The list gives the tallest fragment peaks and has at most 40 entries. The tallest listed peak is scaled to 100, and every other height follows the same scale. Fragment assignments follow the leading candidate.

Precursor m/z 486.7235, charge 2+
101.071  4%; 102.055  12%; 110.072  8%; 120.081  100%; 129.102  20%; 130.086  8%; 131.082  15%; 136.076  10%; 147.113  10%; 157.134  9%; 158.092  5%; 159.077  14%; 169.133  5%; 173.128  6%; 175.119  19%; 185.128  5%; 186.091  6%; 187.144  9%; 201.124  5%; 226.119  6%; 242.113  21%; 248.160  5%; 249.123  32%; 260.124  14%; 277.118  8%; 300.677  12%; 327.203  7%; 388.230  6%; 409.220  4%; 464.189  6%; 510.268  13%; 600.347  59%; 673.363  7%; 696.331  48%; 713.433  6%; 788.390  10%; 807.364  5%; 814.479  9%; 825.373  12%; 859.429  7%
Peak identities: 175.12 is y1+ +R, 409.22 is y3+ +FS, 510.27 is y4+ +T, 696.33 is y6+ +GE, 825.37 is y7+ +E, 277.12 is b2+ +FE, 158.09 is y1-NH3+, 807.36 is y7-H2O+, 249.12 is a2+, 102.06 is E immonium, 120.08 is F immonium
Interpretation: FEGETFSR [almost certain, 99%]
Mods: none
Formula: C43H61N11O15
Theoretical neutral mass: 971.4349 Da
Cleavages seen: 5 of 7
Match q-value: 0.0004
Order taken from the database: G3-E4, F6-S7

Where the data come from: Enzyme: trypsin. Acquired on Q Exactive HF with HCD.